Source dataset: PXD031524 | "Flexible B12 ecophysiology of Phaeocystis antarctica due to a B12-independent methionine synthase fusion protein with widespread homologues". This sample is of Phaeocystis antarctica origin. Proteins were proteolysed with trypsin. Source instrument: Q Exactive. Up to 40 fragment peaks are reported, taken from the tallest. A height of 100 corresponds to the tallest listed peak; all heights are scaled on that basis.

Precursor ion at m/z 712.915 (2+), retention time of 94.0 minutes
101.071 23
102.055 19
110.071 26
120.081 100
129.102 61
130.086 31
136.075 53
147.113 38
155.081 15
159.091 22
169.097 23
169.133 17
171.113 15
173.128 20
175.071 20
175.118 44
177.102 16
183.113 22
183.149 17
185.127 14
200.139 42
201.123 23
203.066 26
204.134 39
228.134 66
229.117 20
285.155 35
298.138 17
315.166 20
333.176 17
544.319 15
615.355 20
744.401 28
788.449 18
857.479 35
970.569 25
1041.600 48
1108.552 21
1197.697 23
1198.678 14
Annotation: 175.118 is y1 +R | 544.319 is y5 | 615.355 is y6 +A | 744.401 is y7 +E | 857.479 is y8 +L | 970.569 is y9 +L | 1041.600 is y10 +A | 1197.697 is y12 +GV | 228.134 is b2 +NL | 285.155 is b3 +G | 200.139 is a2 | 101.071 is imm. Q | 102.055 is imm. E
Peptide: NLGVALLEAGLAQR
Match confidence: very strong
Calculated mass: 1423.8147 Da
Matched intensity: 37%
Bond coverage: 9 of 13
Observed mass: 1423.815 Da